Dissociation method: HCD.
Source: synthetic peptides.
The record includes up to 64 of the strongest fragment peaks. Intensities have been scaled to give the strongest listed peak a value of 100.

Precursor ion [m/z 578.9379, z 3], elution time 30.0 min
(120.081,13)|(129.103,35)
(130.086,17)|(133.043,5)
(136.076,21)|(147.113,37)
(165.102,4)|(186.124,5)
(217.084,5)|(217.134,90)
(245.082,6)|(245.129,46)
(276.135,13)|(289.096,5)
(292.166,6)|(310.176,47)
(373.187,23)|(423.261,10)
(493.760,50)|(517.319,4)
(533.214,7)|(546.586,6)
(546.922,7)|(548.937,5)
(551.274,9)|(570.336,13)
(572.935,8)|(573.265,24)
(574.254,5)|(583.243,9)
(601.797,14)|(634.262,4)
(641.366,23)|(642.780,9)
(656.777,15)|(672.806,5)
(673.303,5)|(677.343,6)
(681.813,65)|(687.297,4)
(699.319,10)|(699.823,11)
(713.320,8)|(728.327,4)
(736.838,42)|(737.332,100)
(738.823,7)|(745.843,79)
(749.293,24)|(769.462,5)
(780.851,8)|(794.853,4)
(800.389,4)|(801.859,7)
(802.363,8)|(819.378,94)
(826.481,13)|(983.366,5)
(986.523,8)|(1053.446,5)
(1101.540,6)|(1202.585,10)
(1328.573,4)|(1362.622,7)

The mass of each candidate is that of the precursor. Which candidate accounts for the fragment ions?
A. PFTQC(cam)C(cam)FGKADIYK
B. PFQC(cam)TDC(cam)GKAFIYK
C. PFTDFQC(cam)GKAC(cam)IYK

Candidate B.

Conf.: 99%
Peak labels: 120.081: imm F | 129.103: y_1-H2O | 130.086: y_1-NH3 | 133.043: imm C(cam) | 136.076: imm Y | 147.113: y_1 | 186.124: internal-GK | 217.084: internal-TD | 217.134: a_2 | 245.129: b_2 | 276.135: internal-FQ | 289.096: internal-QC(cam) | 292.166: y_2-H2O | 310.176: y_2 | 373.187: b_3 | 423.261: y_3 | 493.760: y_8++ | 533.214: b_4 | 546.586: y_13+++ | 546.922: y_13+++ M+1 | 551.274: y_9++ | 572.935: p-H2O+++ | 573.265: p-NH3+++ | 583.243: b_10++ | 601.797: y_10++ | 634.262: b_5 | 641.366: y_5 | 656.777: b_11++ | 672.806: y_11-H2O++ | 673.303: y_11-NH3++ | 681.813: y_11++ | 713.320: b_12++ | 736.838: y_12-H2O++ | 737.332: y_12-NH3++ | 745.843: y_12++ | 749.293: b_6 | 769.462: y_6 | 794.853: b_13++ | 819.378: y_13++ | 826.481: y_7 | 986.523: y_8 | 1101.540: y_9 | 1202.585: y_10 | 1362.622: y_11